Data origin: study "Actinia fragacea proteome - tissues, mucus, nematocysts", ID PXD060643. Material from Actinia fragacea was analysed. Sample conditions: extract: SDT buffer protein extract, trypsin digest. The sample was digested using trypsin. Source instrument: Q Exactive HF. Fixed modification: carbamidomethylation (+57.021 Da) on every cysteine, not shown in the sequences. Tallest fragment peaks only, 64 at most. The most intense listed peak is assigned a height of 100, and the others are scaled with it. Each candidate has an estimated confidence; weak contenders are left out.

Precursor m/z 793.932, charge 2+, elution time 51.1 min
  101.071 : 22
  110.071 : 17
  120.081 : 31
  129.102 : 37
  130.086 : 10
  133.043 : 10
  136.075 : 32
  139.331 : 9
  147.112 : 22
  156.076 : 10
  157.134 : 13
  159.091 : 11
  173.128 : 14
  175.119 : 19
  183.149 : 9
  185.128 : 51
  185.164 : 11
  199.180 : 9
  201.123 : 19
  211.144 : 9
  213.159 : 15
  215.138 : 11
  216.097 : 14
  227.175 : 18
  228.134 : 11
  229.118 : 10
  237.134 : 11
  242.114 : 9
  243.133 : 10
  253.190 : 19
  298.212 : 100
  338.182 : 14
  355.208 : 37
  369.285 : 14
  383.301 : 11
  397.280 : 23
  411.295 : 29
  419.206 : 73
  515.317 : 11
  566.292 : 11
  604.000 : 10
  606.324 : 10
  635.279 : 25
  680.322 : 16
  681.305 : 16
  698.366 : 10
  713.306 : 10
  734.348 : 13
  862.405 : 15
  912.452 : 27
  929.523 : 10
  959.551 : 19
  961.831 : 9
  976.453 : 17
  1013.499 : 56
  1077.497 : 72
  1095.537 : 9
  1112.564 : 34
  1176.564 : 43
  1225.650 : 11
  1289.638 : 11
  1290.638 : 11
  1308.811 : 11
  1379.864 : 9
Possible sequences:
* LALLVTNQVTDPM[Oxidation]R (secure, 99%)
Mods: oxidation on M13 | Molecular formula: C68H119N19O22S | Monoisotopic mass: 1585.8498 Da | Source protein: glycogenin glucosyltransferase (LOC116291870, A0A6P8HJB6) | Residues whose order the peaks leave open: L1-A2, T10-D11, P12-M13
Fragment matches:
  101.071 : 22 <immonium Q>
  110.071 : 17 <none>
  120.081 : 31 <none>
  129.102 : 37 <none>
  130.086 : 10 <none>
  133.043 : 10 <none>
  136.075 : 32 <none>
  139.331 : 9 <none>
  147.112 : 22 <none>
  156.076 : 10 <none>
  157.134 : 13 <a2>
  159.091 : 11 <none>
  173.128 : 14 <none>
  175.119 : 19 <y1>
  183.149 : 9 <none>
  185.128 : 51 <b2>
  185.164 : 11 <none>
  199.180 : 9 <none>
  201.123 : 19 <none>
  211.144 : 9 <none>
  213.159 : 15 <none>
  215.138 : 11 <none>
  216.097 : 14 <none>
  227.175 : 18 <none>
  228.134 : 11 <none>
  229.118 : 10 <none>
  237.134 : 11 <none>
  242.114 : 9 <none>
  243.133 : 10 <none>
  253.190 : 19 <none>
  298.212 : 100 <b3>
  338.182 : 14 <none>
  355.208 : 37 <y3-CH4SO>
  369.285 : 14 <none>
  383.301 : 11 <a4>
  397.280 : 23 <internal-ALLV>
  411.295 : 29 <b4>
  419.206 : 73 <y3>
  515.317 : 11 <none>
  566.292 : 11 <none>
  604.000 : 10 <none>
  606.324 : 10 <none>
  635.279 : 25 <y5>
  680.322 : 16 <none>
  681.305 : 16 <none>
  698.366 : 10 <none>
  713.306 : 10 <none>
  734.348 : 13 <y6>
  862.405 : 15 <y7>
  912.452 : 27 <y8-CH4SO>
  929.523 : 10 <none>
  959.551 : 19 <none>
  961.831 : 9 <none>
  976.453 : 17 <y8>
  1013.499 : 56 <y9-CH4SO>
  1077.497 : 72 <y9>
  1095.537 : 9 <none>
  1112.564 : 34 <y10-CH4SO>
  1176.564 : 43 <y10>
  1225.650 : 11 <y11-CH4SO>
  1289.638 : 11 <y11>
  1290.638 : 11 <y11 M+1>
  1308.811 : 11 <none>
  1379.864 : 9 <none>